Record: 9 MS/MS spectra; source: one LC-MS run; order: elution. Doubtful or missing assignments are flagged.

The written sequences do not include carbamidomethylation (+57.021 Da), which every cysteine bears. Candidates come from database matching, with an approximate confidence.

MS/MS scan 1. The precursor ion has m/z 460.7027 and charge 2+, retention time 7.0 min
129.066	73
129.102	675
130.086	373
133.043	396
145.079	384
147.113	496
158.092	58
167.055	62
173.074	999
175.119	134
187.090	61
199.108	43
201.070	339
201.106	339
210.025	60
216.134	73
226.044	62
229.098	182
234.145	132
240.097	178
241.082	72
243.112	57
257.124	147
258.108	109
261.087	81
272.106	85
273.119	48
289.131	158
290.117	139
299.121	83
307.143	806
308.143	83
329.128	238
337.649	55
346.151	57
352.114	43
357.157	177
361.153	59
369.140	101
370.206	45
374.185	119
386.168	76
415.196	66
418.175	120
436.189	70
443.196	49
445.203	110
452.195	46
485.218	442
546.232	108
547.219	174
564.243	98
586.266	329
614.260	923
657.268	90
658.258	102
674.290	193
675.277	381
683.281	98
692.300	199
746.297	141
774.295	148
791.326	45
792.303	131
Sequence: no peptide assigned
Observed mass: 919.391 Da

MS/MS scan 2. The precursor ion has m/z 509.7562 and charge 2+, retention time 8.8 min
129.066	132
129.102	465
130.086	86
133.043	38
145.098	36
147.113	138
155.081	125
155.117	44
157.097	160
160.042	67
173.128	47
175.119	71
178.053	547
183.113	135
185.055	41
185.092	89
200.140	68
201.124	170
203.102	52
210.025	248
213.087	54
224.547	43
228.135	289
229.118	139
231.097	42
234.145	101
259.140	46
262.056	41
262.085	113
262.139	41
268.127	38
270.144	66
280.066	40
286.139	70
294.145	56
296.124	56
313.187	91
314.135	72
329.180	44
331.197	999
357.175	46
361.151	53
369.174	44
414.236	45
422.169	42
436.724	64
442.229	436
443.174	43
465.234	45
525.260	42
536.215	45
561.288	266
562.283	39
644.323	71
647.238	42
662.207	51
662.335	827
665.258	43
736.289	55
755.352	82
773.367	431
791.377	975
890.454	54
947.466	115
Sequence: AGVETT[Formyl]TPSK (60%); or AGVETTT[Formyl]PSK (30%)
Observed mass: 1017.498 Da
Fragment assignments for the leading candidate:
y3+	331.20
y7+	791.38
y6+	662.34
y1-H2O+	129.10
y7-H2O+	773.37
b3+	228.14
y5+	561.29
VE-CO internal	201.12
GV internal	157.10
VE internal	229.12
y1+	147.11
b2+	129.07
y9+	947.47
y2+	234.15
y3-H2O+	313.19
PS internal	185.09
y1-NH3+	130.09
y6-H2O+	644.32
GVE internal	286.14
a3+	200.14
y8-H2O++	436.72
ET-H2O internal	213.09
y8+	890.45
ET-CO internal	203.10
b4+	357.18
y4-H2O+	414.24
y9-H2O++	465.23
a4+	329.18
ET internal	231.10
GVE-H2O internal	268.13

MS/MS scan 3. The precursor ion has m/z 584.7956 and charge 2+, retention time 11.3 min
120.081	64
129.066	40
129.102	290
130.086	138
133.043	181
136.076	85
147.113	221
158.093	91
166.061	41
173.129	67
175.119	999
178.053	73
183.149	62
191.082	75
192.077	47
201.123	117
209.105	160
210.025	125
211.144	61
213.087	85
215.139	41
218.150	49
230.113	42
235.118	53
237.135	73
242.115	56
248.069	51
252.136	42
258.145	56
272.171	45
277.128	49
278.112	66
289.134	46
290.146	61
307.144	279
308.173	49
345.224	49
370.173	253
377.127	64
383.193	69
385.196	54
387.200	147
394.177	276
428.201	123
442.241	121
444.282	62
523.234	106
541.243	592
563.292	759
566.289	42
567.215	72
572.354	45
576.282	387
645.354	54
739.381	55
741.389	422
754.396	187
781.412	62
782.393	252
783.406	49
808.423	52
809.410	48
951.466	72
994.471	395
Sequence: [Carbamyl]-NNRPSGIPDR (35%)
Observed mass: 1167.577 Da
Fragment assignments:
y1+	175.12
y7+	741.39
b9+	994.47
precursor-NH3++	576.28
y3-NH3+	370.17
b7+	782.39
a7+	754.40
y3+	387.20
b3+	428.20
y1-NH3+	158.09
GIPD internal	383.19
y2+	290.15
SGI internal	258.15
PSG internal	242.12

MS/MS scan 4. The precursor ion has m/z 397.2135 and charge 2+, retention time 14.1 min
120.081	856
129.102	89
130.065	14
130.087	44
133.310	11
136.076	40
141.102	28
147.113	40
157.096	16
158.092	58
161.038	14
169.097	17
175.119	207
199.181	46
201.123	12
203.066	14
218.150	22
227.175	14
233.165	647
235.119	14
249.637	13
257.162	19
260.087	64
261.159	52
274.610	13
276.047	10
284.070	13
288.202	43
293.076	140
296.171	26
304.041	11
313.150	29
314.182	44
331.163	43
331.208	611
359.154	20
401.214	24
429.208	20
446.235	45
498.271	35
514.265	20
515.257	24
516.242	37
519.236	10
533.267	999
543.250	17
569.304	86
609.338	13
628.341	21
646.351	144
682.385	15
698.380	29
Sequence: FISDGVR (99%)
Precursor mass error: -0.7 ppm
Explained intensity: 82%
Observed mass: 792.412 Da
Peptide ends: one end was not made by the enzyme
Fragment assignments:
y5+	533.27
Imm-F	120.08
a2+	233.17
y3+	331.21
y1+	175.12
y6+	646.35
GV-CO internal	129.10
SDG internal	260.09
y1-NH3+	158.09
b2+	261.16
y4+	446.24
y3-NH3+	314.18
y5-NH3+	516.24
y5-H2O+	515.26
y6-H2O+	628.34
SDGV internal	359.15
y4-NH3+	429.21
y2-NH3+	257.16
GV internal	157.10
SD internal	203.07
IS internal	201.12

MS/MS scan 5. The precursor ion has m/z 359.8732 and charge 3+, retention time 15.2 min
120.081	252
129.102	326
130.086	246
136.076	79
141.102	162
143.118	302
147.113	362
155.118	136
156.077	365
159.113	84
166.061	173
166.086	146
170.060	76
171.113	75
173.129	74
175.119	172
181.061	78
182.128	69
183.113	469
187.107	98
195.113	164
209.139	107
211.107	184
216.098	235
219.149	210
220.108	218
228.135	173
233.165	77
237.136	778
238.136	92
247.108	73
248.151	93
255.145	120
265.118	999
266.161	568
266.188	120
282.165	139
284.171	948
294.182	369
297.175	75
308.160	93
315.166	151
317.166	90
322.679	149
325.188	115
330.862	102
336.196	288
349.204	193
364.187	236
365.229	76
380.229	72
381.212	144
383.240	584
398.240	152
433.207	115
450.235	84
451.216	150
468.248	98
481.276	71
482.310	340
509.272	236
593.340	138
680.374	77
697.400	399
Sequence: N[Ammonia-loss]LAVSQVVHK (65%)
Observed mass: 1076.598 Da
Fragment assignments:
b3-NH3+	265.12
y2+	284.17
VH internal	237.14
y3+	383.24
y2-H2O+	266.16
a2+	183.11
y6+	697.40
y1+	147.11
y4+	482.31
y1-H2O+	129.10
AV-CO internal	143.12
y1-NH3+	130.09
b4-NH3+	364.19
SQ internal	216.10
y6++	349.20
b2+	211.11
QV internal	228.14
VSQ internal	315.17
b5-NH3+	451.22
b4+	381.21
y5-NH3+	593.34
VH-CO internal	209.14
VS internal	187.11
b5+	468.25
b5-H2O+	450.24
VS-CO internal	159.11
y6-NH3+	680.37
y3-H2O+	365.23
y5-NH3++	297.18
AV internal	171.11

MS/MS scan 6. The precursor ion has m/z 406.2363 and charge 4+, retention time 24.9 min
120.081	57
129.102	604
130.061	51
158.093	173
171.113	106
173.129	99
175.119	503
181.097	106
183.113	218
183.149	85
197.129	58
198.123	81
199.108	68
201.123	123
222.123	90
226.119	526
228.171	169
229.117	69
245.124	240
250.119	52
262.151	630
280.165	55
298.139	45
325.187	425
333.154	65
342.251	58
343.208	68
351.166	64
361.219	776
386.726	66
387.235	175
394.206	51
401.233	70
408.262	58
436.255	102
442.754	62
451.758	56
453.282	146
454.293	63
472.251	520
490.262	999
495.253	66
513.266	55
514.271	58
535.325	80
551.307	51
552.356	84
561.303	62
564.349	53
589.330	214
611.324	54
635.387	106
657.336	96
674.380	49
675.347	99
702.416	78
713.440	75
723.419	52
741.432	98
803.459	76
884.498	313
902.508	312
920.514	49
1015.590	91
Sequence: KVPQVST[Dehydrated]PTLVEVSR (45%); or KVPQVS[Dehydrated]TPTLVEVSR (30%); or KVPQVSTPT[Dehydrated]LVEVSR (15%)
Observed mass: 1620.916 Da
Fragment assignments for the leading candidate:
y4+	490.26
y3+	361.22
y2+	262.15
PQ internal	226.12
y4-H2O+	472.25
y1+	175.12
VPQ internal	325.19
b9-H2O+	902.51
y2-NH3+	245.12
y5+	589.33
y1-NH3+	158.09
b2+	228.17
b4+	453.28
VE-CO internal	201.12
PT-CO internal	171.11
T[Dehydrated]P internal	181.10
b4-NH3+	436.26
b10-H2O+	1015.59
b5+	552.36
PQ-CO internal	198.12
b5-NH3+	535.33
y6+	702.42
y7+	803.46
b8-H2O++	401.23
VE internal	229.12
PT internal	199.11
y3-H2O+	343.21
PQVST[Dehydrated] internal	495.25
VP internal	197.13
b9-H2O++	451.76
b9+	920.51

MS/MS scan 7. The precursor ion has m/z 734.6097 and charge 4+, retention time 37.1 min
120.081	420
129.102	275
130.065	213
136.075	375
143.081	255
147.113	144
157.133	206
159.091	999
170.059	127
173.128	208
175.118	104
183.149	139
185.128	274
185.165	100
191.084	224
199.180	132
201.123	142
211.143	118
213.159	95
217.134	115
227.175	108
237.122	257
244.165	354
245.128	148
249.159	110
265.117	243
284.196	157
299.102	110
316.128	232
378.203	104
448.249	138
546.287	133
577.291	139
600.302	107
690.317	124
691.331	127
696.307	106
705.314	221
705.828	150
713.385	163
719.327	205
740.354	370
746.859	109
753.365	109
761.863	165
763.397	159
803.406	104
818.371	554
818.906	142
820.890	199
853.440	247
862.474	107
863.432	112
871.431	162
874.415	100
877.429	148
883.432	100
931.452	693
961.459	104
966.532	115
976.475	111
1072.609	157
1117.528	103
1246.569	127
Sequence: SMGGKEDLIWELLNQAQEHFGK[Hex]DK (35%)
Observed mass: 2934.410 Da
Fragment assignments:
Imm-W	159.09
b9+	931.45
b8+	818.37
Imm-F	120.08
y1-H2O+	129.10
a2+	191.08
y1+	147.11
b11+	1246.57
b10+	1117.53

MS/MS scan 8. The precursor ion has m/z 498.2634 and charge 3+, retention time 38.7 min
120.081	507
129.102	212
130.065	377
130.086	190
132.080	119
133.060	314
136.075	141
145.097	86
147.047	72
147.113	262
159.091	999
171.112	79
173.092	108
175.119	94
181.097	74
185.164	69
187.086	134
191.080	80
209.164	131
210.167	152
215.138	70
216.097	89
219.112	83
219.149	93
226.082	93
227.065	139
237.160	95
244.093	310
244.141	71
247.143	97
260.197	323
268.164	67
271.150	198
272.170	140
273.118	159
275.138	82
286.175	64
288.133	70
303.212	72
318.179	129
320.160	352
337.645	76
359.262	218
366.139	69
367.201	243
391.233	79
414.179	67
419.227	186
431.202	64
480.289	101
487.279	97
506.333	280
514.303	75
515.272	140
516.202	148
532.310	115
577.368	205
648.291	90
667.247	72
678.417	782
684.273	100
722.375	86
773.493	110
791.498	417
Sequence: N[Deamidated]QGNTWLTAFVLK (80%); or NQ[Deamidated]GNTWLTAFVLK (20%)
Observed mass: 1491.768 Da
Fragment assignments for the leading candidate:
Imm-W	159.09
y6+	678.42
Imm-F	120.08
y7+	791.50
TAF internal	320.16
y2+	260.20
b2+	244.09
y4+	506.33
y1+	147.11
y3+	359.26
y1-H2O+	129.10
y5+	577.37
y1-NH3+	130.09
TAFV internal	419.23
a3+	273.12
b5+	516.20
b2-NH3+	227.07
AFV internal	318.18
y7-H2O+	773.49
TA internal	173.09
y8-H2O++	480.29
b6-H2O+	684.27
FV internal	247.14
b2-H2O+	226.08
FV-CO internal	219.15
a2+	216.10
TA-CO internal	145.10
AF internal	219.11
TW internal	288.13
LT internal	215.14
LTA-H2O internal	268.16
LTA internal	286.18

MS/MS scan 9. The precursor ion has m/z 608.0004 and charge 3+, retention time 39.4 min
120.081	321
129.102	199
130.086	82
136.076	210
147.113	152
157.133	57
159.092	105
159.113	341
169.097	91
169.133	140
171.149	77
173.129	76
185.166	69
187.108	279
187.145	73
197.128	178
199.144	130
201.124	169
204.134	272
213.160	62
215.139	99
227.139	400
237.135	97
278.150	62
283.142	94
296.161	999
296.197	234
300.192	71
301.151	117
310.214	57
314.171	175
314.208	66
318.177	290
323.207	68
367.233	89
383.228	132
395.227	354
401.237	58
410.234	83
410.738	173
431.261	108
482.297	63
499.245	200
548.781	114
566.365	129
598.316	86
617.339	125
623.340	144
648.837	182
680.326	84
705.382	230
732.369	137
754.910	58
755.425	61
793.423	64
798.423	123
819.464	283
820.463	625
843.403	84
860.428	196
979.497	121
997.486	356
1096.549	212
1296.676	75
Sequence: [Formyl]-VVSVLTVVHQDWLNGK (80%)
Observed mass: 1820.979 Da
Fragment assignments:
b3-H2O+	296.16
b2+	227.14
y8+	997.49
b4-H2O+	395.23
y3+	318.18
y2-NH3+	187.11
y2+	204.13
VLT-H2O internal	296.20
y12++	705.38
y9+	1096.55
y8++	499.25
y1-H2O+	129.10
y7+	860.43
y11++	648.84
LT-H2O internal	197.13
b3+	314.17
TV internal	201.12
y1+	147.11
y6+	732.37
a2+	199.14
y5+	617.34
y14++	798.42
y3-NH3+	301.15
y9++	548.78
y4+	431.26
Imm-W	159.09
LT internal	215.14
VH internal	237.14
y10++	598.32
y7-NH3+	843.40
y1-NH3+	130.09
TV-CO internal	173.13
y11+	1296.68
LT-CO internal	187.15
SVL internal	300.19
VL-CO internal	185.17
VLT internal	314.21
VL internal	213.16
SVLT internal	401.24
y13++	754.91

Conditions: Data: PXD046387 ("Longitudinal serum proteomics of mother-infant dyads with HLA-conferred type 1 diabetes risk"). organism=Homo sapiens. Experimental condition: material: cord blood serum; clinical group: HLA-conferred type 1 diabetes risk; time: birth. The protease used was trypsin. Spectra were acquired by HCD fragmentation; the instrument was Q Exactive HF.